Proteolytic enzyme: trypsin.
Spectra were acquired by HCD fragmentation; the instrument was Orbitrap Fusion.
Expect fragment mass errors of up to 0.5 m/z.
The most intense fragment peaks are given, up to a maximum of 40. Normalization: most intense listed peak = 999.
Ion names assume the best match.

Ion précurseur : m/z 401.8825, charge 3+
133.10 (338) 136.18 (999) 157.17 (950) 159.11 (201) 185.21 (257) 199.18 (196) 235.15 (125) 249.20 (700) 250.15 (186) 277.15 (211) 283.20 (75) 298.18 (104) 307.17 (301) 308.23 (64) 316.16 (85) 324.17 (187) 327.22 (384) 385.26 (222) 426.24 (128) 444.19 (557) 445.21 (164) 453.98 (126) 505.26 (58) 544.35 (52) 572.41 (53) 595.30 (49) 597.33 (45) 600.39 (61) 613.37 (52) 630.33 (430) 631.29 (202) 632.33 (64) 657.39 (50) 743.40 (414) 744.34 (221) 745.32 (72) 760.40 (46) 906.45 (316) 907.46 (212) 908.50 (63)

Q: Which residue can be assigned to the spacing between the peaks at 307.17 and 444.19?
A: The residue matching the gap of 137.02 is histidine (H), residue mass 137.06.

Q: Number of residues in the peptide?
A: Number of residues: 10.

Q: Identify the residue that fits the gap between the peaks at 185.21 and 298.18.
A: The gap equals 112.97 and corresponds to leucine or isoleucine (L/I), which has a residue mass of 113.08.

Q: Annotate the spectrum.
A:
* 250.15 = y2
* 307.17 = y3
* 444.19 = y4
* 630.33 = y5
* 743.40 = y6
* 906.45 = y7
* 453.98 = y7 2+
* 185.21 = b2
* 298.18 = b3
* 760.40 = b6
* 426.24 = y4-H2O
* 613.37 = y5-NH3
* 157.17 = a2
* 136.18 = Y immonium
* 159.11 = W immonium
* 445.21 = y4 isotope
* 631.29 = y5 isotope
* 744.34 = y6 isotope
* 907.46 = y7 isotope

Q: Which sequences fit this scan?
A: ALIYLWHGCK (99%)

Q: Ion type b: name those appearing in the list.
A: b2, b3 and b6.

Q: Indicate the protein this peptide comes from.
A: Supervillin (Svil, Q8K4L3), residues 1876 to 1885.